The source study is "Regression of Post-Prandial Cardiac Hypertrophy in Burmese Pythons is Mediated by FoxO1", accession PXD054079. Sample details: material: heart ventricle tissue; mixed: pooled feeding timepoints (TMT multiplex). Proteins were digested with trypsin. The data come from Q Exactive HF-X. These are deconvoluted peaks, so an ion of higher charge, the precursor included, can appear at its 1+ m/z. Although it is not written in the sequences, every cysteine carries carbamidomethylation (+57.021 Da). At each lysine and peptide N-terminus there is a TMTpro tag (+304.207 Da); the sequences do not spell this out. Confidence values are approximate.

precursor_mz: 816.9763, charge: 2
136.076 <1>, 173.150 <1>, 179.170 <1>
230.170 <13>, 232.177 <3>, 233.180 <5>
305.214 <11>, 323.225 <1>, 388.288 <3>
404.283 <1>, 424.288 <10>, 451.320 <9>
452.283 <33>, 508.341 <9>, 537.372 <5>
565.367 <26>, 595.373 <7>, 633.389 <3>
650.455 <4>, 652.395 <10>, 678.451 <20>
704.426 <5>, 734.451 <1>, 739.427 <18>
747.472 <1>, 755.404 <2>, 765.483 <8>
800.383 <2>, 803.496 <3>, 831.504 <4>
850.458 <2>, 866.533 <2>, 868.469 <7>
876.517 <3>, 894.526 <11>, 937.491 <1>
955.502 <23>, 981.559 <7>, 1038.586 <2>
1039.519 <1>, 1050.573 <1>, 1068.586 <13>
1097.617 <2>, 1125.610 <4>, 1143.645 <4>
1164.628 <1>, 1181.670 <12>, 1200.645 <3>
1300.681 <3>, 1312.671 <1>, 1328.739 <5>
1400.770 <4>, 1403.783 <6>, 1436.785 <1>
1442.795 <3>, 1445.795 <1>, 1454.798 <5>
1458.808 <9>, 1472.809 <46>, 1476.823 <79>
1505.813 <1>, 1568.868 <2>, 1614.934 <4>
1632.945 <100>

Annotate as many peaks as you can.
tag ion = 305.214, a1 = 424.288, y1 = 451.320, b1 = 452.283, y2 = 508.341, a2 = 537.372, b2 = 565.367, y3 = 595.373, a3 = 650.455, y4 = 652.395, b3 = 678.451, y5 = 739.427, b4-H2O = 747.472, b4 = 765.483, y6-H2O = 850.458, a5 = 866.533, y6 = 868.469, b5-H2O = 876.517, b5 = 894.526, y7-H2O = 937.491, y7 = 955.502, b6 = 981.559, b7 = 1038.586, y8-H2O = 1050.573, y8 = 1068.586, a8 = 1097.617, b8 = 1125.610, b9-H2O = 1164.628, y9 = 1181.670, p = 1632.945

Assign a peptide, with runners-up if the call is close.
FLLSESGSGK (high, 99%)

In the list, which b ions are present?
b1, b2, b3, b4, b5, b6, b7 and b8.